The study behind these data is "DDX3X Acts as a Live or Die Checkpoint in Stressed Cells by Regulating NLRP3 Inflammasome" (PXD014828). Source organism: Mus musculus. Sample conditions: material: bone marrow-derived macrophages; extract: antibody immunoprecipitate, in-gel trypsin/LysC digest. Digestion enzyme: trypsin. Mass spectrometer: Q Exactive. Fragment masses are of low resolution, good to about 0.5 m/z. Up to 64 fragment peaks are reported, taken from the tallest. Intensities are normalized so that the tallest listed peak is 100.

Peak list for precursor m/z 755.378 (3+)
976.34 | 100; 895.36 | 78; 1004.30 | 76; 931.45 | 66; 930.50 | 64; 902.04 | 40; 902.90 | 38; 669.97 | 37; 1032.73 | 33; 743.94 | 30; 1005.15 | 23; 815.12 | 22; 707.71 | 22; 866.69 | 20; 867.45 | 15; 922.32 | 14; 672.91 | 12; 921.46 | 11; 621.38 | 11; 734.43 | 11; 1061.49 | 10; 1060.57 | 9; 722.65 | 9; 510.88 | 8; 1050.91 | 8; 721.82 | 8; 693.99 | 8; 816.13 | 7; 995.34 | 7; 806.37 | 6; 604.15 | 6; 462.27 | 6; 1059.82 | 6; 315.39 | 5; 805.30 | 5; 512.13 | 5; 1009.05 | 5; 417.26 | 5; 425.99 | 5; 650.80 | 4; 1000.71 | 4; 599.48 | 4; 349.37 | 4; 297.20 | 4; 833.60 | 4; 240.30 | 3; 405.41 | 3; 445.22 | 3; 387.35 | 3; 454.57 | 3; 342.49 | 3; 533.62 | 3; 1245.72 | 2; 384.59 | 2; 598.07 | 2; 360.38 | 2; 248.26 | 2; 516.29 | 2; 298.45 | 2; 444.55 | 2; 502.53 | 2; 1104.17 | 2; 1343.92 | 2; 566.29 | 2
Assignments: 248.26 = y2 | 349.37 = y3 | 387.35 = b4-H2O | 405.41 = b4 | 445.22 = y4-NH3 | 462.27 = y4 | 510.88 = y9^2 | 599.48 = y5 | 669.97 = y17^3 | 707.71 = b13^2 or y18^3 | 721.82 = y12^2 | 815.12 = y14^2 | 895.36 = y15^2 | 902.04 = b16^2 | 921.46 = b9 | 930.50 = y16^2 | 1004.30 = y17^2 | 1009.05 = b18^2 | 1050.91 = b19-H2O^2 or b19-NH3^2 | 1059.82 = b19^2 | 1060.57 = y18^2
Match: GSLFAC[Carbamidomethyl]SVVH[Carbamidomethyl]EGLHNHLTTK
Estimated confidence: 40%
Runners-up: GSLFAC[Carbamidomethyl]SVVHE[Carbamidomethyl]GLHNHLTTK (prob. 35%); GSLFAC[Carbamidomethyl]SVVHEGLH[Carbamidomethyl]NHLTTK (prob. 10%)
These differ only in where the modification sits.
Precursor neutral mass: 2263.112 Da